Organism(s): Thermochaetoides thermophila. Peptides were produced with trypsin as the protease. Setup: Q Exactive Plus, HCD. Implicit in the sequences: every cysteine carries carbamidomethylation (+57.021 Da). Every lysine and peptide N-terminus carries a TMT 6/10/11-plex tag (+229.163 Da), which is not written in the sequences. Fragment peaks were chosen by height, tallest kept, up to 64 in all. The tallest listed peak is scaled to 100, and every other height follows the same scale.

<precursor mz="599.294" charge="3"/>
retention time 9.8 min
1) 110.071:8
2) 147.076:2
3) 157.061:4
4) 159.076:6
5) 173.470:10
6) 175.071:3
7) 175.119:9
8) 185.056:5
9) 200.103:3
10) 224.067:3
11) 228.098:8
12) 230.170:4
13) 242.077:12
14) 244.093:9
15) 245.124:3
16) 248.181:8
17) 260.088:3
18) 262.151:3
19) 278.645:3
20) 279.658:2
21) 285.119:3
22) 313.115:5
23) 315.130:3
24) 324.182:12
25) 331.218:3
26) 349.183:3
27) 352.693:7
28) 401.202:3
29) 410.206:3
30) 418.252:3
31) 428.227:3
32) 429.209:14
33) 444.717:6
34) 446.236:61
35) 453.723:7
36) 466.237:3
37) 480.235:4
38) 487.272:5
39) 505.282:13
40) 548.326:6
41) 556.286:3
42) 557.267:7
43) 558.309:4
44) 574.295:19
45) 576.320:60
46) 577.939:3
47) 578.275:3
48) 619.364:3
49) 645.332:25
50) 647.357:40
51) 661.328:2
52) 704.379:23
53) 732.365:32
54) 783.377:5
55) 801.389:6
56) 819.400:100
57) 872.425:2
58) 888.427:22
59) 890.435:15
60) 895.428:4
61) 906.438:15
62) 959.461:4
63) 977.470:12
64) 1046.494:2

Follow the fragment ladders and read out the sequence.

Precursor m/z 599.294, charge 3+, neutral mass 1794.860 Da.

The y ladder begins at 19.018 (water plus a proton) and is read from the C-terminus:
y1 175.119: +156.101 = R
y2 262.151: +87.032 = S
y3 349.183: +87.032 = S
y4 446.236: +97.053 = P
y5 574.295: +128.059 = Q
y6 645.332: +71.037 = A
y7 732.365: +87.033 = S
y9 890.435: +158.070 = possibly A + S, or G + T
From the end of the y ladder to the whole peptide (MH+): 905.43 = an unread stretch

b ladder (N-terminus first), start = proton (1.007):
b1 331.218: +330.211 = T with the terminal +229.16
b2 418.252: +87.034 = S
b3 505.282: +87.030 = S
b4 576.320: +71.038 = A
b5 647.357: +71.037 = A
b6 704.379: +57.022 = G
b7 819.400: +115.021 = D
b8 906.438: +87.038 = S
b9 977.470: +71.032 = A

b 977.470 plus y 732.365 differs from the neutral mass plus two protons by 87.04 = S

The matched peptide reads TSSAAGDSASSAQPSSR and has a calculated mass of 1794.855 Da.

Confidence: 99%
Interpreted peaks: internal SS-CO 147.076, internal SS-H2O 157.061, internal SA 159.076, internal SS 175.071, y1 175.119, internal AQ 200.103, cleaved tag 230.170, internal GDS-H2O 242.077, internal AGD 244.093, y2-NH3 245.124, internal GDS 260.088, y2 262.151, y5-H2O 2+ 278.645, internal AAGD 315.130, b1 331.218, y3 349.183, y8 2+ 410.206, b2 418.252, y4-H2O 428.227, y4-NH3 429.209, y4 446.236, y10-H2O 2+ 480.235, b3-H2O 487.272, b3 505.282, a4 548.326, y5-H2O 556.286, y5-NH3 557.267, b4-H2O 558.309, y5 574.295, b4 576.320, a5 619.364, y6 645.332, b5 647.357, b6 704.379, y7 732.365, b7-H2O 801.389, b7 819.400, y9-H2O 872.425, b8-H2O 888.427, y9 890.435, b8 906.438, b9-H2O 959.461, b9 977.470, b10-H2O 1046.494